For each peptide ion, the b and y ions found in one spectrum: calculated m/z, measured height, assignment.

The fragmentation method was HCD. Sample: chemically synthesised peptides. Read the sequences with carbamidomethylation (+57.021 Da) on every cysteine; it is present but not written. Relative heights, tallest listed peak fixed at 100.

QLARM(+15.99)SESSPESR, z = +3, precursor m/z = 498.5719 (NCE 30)
175.119   8 "y1"
242.150   5 "b2"
244.627   46 "y4^2+"
262.151   42 "y2"
288.143   6 "y5^2+"
391.194   10 "y3"
488.246   100 "y4"
575.278   25 "y5"
591.264   7 "y10^2+"
626.783   56 "y11^2+"
662.310   59 "y6"
683.325   16 "y12^2+"
791.353   5 "y7"
832.398   4 "b7"
878.385   4 "y8"

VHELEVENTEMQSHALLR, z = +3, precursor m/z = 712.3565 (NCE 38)
175.119   47 "y1"
237.135   100 "b2"
240.134   12 "b4^2+"
288.203   14 "y2"
305.195   4 "y5^2+"
348.711   6 "y6^2+"
366.177   65 "b3"
401.287   21 "y3"
472.324   37 "y4"
479.261   11 "b4"
608.304   33 "b5"
609.383   29 "y5"
696.415   54 "y6"
707.372   14 "b6"
824.474   42 "y7"
836.415   12 "b7"
950.458   12 "b8"
955.514   52 "y8"
1084.557   21 "y9"
1185.604   13 "y10"
1299.647   16 "y11"
1428.690   7 "y12"

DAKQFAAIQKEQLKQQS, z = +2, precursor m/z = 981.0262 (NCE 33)
106.050   2 "y1"
187.071   6 "b2"
234.108   15 "y2"
315.166   46 "b3"
362.167   33 "y3"
443.225   100 "b4"
490.262   90 "y4"
590.293   37 "b5"
603.346   26 "y5"
615.828   4 "b11^2+"
661.330   32 "b6"
679.857   6 "b12^2+"
731.405   15 "y6"
732.367   34 "b7"
736.399   8 "b13^2+"
800.446   18 "b14^2+"
823.947   11 "y14^2+"
845.452   37 "b8"
860.447   19 "y7"
864.476   55 "b15^2+"
887.994   14 "y15^2+"
923.513   12 "y16^2+"
928.505   38 "b16^2+"
973.510   16 "b9"
988.542   30 "y8"
1101.605   8 "b10"
1116.601   27 "y9"
1229.685   23 "y10"
1230.648   15 "b11"
1300.722   22 "y11"
1358.706   15 "b12"
1371.759   19 "y12"
1471.790   6 "b13"
1518.828   4 "y13"

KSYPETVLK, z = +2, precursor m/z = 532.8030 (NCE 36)
147.113   46 "y1"
216.134   10 "b2"
260.197   34 "y2"
343.708   8 "y6^2+"
353.674   2 "b6^2+"
359.265   12 "y3"
379.198   11 "b3"
425.239   1 "y7^2+"
460.313   26 "y4"
589.356   5 "y5"
605.293   6 "b5"
686.408   100 "y6"
706.341   14 "b6"
805.409   17 "b7"
849.472   32 "y7"
918.493   8 "b8"
936.504   49 "y8"

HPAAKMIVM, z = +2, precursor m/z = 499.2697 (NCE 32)
150.058   75 "y1"
235.119   100 "b2"
249.127   75 "y2"
306.156   7 "b3"
318.668   8 "b6^2+"
375.210   34 "b7^2+"
377.193   14 "b4"
424.744   20 "b8^2+"
430.740   35 "y8^2+"
505.288   17 "b5"
621.346   9 "y5"
636.329   43 "b6"
692.383   8 "y6"
749.413   45 "b7"
763.420   13 "y7"
860.473   33 "y8"

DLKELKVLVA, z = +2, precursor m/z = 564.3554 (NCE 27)
189.123   54 "y2"
229.118   25 "b2"
302.207   10 "y3"
357.213   11 "b3"
364.221   2 "b6^2+"
401.276   3 "y4"
413.755   16 "b7^2+"
450.300   100 "y8^2+"
470.297   53 "b8^2+"
486.256   28 "b4"
506.842   99 "y9^2+"
519.832   78 "b9^2+"
529.371   14 "y5"
599.340   62 "b5"
642.455   24 "y6"
727.435   18 "b6"
771.497   45 "y7"
826.503   38 "b7"
899.592   18 "y8"
939.587   49 "b8"
1038.656   5 "b9"

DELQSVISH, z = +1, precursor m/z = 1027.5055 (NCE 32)
156.077   72 "y1"
243.109   100 "y2"
245.077   80 "b2"
356.193   71 "y3"
358.161   60 "b3"
455.261   19 "y4"
486.219   34 "b4"
542.293   32 "y5"
573.251   56 "b5"
670.352   7 "y6"
672.320   16 "b6"
783.436   8 "y7"
785.404   7 "b7"
872.436   2 "b8"
912.479   3 "y8"

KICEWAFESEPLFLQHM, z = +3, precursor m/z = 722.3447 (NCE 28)
150.058   14 "y1"
242.186   4 "b2"
287.117   17 "y2"
394.692   5 "b6^2+"
402.217   4 "b3"
415.176   8 "y3"
443.236   90 "y7^2+"
468.226   4 "b7^2+"
528.260   15 "y4"
531.260   8 "b4"
532.747   9 "b8^2+"
576.263   7 "b9^2+"
675.328   31 "y5"
717.339   13 "b5"
788.376   49 "b6"
885.465   100 "y7"
935.444   30 "b7"
1064.487   16 "b8"
1101.540   10 "y9"
1151.519   9 "b9"
1230.582   4 "y10"
1280.562   10 "b10"

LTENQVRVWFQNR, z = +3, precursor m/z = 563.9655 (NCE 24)
175.119   2 "y1"
215.139   17 "b2"
417.220   2 "y3"
421.230   2 "b7^2+"
470.764   2 "b8^2+"
503.272   6 "y7^2+"
552.807   8 "y8^2+"
564.289   56 "y4"
586.283   1 "b5"
616.836   3 "y9^2+"
673.857   24 "y10^2+"
738.379   100 "y11^2+"
750.368   3 "y5"
788.903   72 "y12^2+"
849.437   2 "y6"
940.521   2 "b8"

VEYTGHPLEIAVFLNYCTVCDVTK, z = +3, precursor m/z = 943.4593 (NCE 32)
147.113   15 "y1"
229.118   28 "b2"
248.160   36 "y2"
347.229   11 "y3"
462.256   20 "y4"
570.290   12 "b10^2+"
605.809   18 "b11^2+"
622.286   50 "y5"
655.343   18 "b12^2+"
687.310   22 "b6"
721.355   34 "y6"
822.403   51 "y7"
897.446   11 "b8"
982.433   69 "y8"
1026.489   42 "b9"
1139.573   38 "b10"
1145.497   26 "y9"
1210.610   100 "b11"
1259.539   45 "y10"
1309.679   79 "b12"
1456.747   23 "b13"

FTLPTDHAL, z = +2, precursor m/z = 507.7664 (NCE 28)
132.102   1 "y1"
203.139   1 "y2"
249.123   25 "b2"
327.166   17 "y6^2+"
340.198   6 "y3"
362.207   1 "b3"
383.708   12 "y7^2+"
406.701   1 "b7^2+"
442.219   1 "b8^2+"
455.225   3 "y4"
459.260   1 "b4"
556.273   5 "y5"
653.325   100 "y6"
766.409   30 "y7"
812.394   1 "b7"
867.457   8 "y8"

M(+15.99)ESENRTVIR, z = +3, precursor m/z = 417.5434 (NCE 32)
175.119   69 "y1"
277.085   4 "b2"
288.203   30 "y2"
322.714   7 "y5^2+"
379.735   62 "y6^2+"
387.271   15 "y3"
444.257   25 "y7^2+"
487.773   100 "y8^2+"
552.294   40 "y9^2+"